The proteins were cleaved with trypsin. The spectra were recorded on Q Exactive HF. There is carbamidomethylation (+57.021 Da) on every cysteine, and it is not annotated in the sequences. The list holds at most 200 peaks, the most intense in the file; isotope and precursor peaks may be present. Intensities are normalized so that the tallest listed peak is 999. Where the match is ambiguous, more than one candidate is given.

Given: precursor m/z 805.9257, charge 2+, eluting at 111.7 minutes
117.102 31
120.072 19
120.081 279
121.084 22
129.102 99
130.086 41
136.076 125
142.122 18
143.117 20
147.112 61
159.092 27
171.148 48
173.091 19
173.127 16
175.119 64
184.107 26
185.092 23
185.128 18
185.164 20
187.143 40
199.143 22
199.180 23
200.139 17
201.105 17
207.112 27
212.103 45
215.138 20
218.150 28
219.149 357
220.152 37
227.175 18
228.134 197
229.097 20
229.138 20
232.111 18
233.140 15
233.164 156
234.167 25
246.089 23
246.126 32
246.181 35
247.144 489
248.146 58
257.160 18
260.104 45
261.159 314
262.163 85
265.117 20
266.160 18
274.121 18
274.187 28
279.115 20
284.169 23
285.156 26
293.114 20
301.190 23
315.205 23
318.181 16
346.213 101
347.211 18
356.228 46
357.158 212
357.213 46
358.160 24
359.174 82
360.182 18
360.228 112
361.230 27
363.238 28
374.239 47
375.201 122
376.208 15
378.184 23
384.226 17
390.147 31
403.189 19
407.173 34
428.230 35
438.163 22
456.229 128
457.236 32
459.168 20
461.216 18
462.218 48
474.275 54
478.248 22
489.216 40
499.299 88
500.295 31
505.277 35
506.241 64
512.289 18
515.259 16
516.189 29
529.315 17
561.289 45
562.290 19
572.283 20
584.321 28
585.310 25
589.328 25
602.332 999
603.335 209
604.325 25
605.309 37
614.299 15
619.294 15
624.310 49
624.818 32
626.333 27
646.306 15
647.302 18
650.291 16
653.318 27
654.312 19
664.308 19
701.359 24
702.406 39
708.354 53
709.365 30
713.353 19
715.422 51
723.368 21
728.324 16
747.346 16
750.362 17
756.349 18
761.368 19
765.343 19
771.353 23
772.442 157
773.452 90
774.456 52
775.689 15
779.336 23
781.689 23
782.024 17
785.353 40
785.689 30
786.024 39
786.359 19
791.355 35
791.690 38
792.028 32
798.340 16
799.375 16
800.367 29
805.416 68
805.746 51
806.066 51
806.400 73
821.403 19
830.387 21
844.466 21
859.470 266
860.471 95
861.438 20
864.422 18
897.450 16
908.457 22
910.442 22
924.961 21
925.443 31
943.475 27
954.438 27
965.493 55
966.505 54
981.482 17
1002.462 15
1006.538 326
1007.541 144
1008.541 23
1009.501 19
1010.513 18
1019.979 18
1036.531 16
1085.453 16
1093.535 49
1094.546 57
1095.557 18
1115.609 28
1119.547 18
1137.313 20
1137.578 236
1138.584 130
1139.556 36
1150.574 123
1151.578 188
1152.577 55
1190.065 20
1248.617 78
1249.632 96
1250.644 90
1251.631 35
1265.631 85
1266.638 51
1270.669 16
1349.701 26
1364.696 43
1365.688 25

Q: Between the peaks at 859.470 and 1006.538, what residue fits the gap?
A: They sit 147.068 apart, and that matches phenylalanine (F) (residue mass 147.068).

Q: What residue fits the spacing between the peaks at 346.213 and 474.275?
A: They sit 128.062 apart, and that matches glutamine (Q) (residue mass 128.059).

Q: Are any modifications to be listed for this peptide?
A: No modifications to list.

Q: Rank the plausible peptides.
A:
1. VFVQMFSGIPMQVK (near certain)

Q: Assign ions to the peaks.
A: 147.112 -> y(1)+ +K | 246.181 -> y(2)+ +V | 374.239 -> y(3)+ +Q | 505.277 -> y(4)+ +M | 602.332 -> y(5)+ +P | 715.422 -> y(6)+ +I | 772.442 -> y(7)+ +G | 859.470 -> y(8)+ +S | 1006.538 -> y(9)+ +F | 1137.578 -> y(10)+ +M | 1265.631 -> y(11)+ +Q | 1364.696 -> y(12)+ +V | 247.144 -> b(2)+ +VF | 346.213 -> b(3)+ +V | 474.275 -> b(4)+ +Q | 605.309 -> b(5)+ +M | 1009.501 -> b(9)+ | 129.102 -> y(1)-H2O+ | 130.086 -> y(1)-NH3+ | 356.228 -> y(3)-H2O+ | 357.213 -> y(3)-NH3+ | 585.310 -> y(5)-NH3+ | 1119.547 -> y(10)-H2O+ | 1248.617 -> y(11)-NH3+ | 624.310 -> y(11)-H2O++ | 821.403 -> b(7)-H2O+ | 219.149 -> a(2)+ | 200.139 -> internal VQ-CO | 228.134 -> internal VQ | 232.111 -> internal QM-CO | 260.104 -> internal QM | 279.115 -> internal MF | 357.158 -> internal PMQ | 359.174 -> internal VQM | 375.201 -> internal FVQ | 407.173 -> internal QMF | 456.229 -> internal PMQV | 506.241 -> internal FVQM | 120.081 -> imm. F | 121.084 -> imm. F 13C | 220.152 -> a(2)+ 13C | 229.138 -> internal VQ 13C | 248.146 -> b(2)+ 13C | 358.160 -> internal PMQ 13C | 376.208 -> internal FVQ 13C | 457.236 -> internal PMQV 13C | 603.335 -> y(5)+ 13C | 773.452 -> y(7)+ 13C | 774.456 -> y(7)+ 13C2 | 860.471 -> y(8)+ 13C | 1007.541 -> y(9)+ 13C | 1008.541 -> y(9)+ 13C2 | 1010.513 -> b(9)+ 13C | 1138.584 -> y(10)+ 13C | 1266.638 -> y(11)+ 13C | 1365.688 -> y(12)+ 13C
Further peaks fit a co-eluting peptide: LFVVGGAGSLFVDEAK (2+, m/z 804.93): 218.150 -> y(2)+ | 261.159 -> b(2)+ | 360.228 -> b(3)+ | 462.218 -> y(4)+ | 561.289 -> y(5)+ | 708.354 -> y(6)+ | 965.493 -> y(9)+ | 1036.531 -> y(10)+ | 1150.574 -> y(12)+